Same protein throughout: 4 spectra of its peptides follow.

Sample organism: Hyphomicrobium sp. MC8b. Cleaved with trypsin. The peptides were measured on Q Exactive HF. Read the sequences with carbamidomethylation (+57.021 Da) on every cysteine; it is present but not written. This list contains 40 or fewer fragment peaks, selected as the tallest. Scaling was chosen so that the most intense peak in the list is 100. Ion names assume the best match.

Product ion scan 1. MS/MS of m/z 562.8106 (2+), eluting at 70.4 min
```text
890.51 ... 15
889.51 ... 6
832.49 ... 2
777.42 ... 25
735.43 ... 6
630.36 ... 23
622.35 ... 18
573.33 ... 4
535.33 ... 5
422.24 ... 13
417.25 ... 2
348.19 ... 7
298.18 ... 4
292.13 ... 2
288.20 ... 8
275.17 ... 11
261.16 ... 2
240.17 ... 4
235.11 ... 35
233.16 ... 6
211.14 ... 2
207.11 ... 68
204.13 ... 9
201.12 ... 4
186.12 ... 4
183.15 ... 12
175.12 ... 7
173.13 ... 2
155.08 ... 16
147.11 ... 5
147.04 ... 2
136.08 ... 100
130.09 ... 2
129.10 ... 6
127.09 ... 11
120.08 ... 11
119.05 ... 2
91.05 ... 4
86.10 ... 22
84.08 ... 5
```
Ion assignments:
136.08,imm(Y)
207.11,a2
235.11,b2
777.42,y7
630.36,y6
86.10,imm(L/I)
890.51,y8
120.08,imm(F)
288.20,y2
175.12,y1
348.19,b3
233.16,int. LF-28
573.33,y5
261.16,int. LF
417.25,y3
Best hit: AYLFGGVEIR
Reliability: 99%

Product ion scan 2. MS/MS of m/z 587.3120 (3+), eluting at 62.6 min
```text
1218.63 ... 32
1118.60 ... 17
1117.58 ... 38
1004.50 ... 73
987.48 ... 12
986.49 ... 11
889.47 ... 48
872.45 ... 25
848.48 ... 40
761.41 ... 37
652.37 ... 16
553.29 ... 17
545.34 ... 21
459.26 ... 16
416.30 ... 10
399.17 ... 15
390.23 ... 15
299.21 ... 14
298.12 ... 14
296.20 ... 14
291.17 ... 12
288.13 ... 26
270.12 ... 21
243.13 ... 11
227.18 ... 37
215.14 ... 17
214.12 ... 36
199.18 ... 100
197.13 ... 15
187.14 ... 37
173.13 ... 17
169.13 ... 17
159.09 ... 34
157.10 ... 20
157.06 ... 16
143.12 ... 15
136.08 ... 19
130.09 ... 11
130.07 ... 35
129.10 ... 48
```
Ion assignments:
199.18,a2
1004.50,y8
129.10,y1-18
889.47,y7
1117.58,y9
187.14,int. TI-28
761.41,y6
227.18,b2
159.09,imm(W)
1218.63,y10
288.13,int. WT
872.45,y7-17
545.34,y4
270.12,int. WT-18
215.14,int. TI
197.13,int. TI-18
987.48,y8-17
243.13,int. LE
986.49,y8-18
130.09,y1-17
416.30,y3
Best hit: LLEWTIDQSEERLK
Reliability: 99%
Likely also present: GVGLPVVYVGSK (2+, m/z 587.85): b2 157.10, b3 214.12, y3 291.17, y4 390.23, y5 553.29, y6 652.37, y8 848.48

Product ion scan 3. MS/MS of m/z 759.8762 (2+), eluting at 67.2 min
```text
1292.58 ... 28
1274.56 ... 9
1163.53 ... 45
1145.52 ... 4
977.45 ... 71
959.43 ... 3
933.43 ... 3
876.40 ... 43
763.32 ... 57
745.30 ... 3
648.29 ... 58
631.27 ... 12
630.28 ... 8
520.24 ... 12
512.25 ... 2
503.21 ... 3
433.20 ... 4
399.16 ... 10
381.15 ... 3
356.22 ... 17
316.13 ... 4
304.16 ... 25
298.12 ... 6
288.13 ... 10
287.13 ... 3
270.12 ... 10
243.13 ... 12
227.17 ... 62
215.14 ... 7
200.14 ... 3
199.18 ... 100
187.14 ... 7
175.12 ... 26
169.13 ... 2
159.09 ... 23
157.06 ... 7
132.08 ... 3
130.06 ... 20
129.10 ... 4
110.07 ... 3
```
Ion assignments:
199.18,a2
977.45,y8
227.17,b2
648.29,y5
763.32,y6
1163.53,y9
876.40,y7
1292.58,y10
175.12,y1
304.16,y2
159.09,imm(W)
356.22,b3
520.24,y4
631.27,y5-17
243.13,int. LE
288.13,int. WT
270.12,int. WT-18
1274.56,y10-18
630.28,y5-18
215.14,int. TI
187.14,int. TI-28
298.12,int. EW-18
1145.52,y9-18
316.13,int. EW
433.20,y3
503.21,y4-17
287.13,y2-17
Best hit: LLEWTIDQSEER
Reliability: 99%

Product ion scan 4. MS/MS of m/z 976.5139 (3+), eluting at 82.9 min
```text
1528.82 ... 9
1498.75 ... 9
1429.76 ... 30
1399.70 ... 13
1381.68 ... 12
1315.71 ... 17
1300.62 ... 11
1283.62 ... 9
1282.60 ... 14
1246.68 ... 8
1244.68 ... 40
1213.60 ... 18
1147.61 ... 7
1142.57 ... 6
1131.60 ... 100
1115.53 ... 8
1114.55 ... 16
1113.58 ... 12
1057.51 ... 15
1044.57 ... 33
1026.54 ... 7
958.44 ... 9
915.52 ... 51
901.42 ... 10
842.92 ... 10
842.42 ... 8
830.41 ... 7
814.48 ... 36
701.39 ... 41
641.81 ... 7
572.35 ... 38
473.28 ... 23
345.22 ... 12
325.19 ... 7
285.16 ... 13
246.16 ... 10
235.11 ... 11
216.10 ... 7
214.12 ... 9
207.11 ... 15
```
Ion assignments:
1131.60,y10
915.52,y8
701.39,y6
1244.68,y11
572.35,y5
814.48,y7
1044.57,y9
1429.76,y13
473.28,y4
1213.60,b13
1315.71,y12
207.11,a2
1057.51,b11
1282.60,b14-18
285.16,int. VNA
1399.70,b15
345.22,y3
1113.58,y10-18
1381.68,b15-18
1300.62,b14
235.11,b2
901.42,b9
246.16,y2
842.92,b18^2 M+1
214.12,int. VN
1498.75,b16
1528.82,y14
958.44,b10
842.42,b18^2
641.81,b14-18^2
216.10,int. NT
Best hit: AYNTSGGLHGVGVSVVNALSETLEVQVAR
Reliability: 99%

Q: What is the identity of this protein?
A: DNA topoisomerase 4 subunit B (parE, A0A1I7N0Q0, Hyphomicrobium facile).

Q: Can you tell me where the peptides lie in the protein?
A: AYNTSGGLHGVGVSVVNALSETLEVQVAR (134-162), AYLFGGVEIR (222-231), LLEWTIDQSEER (404-415), LLEWTIDQSEERLK (404-417).

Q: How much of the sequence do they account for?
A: They cover 8% of the protein, 53 of its 668 residues.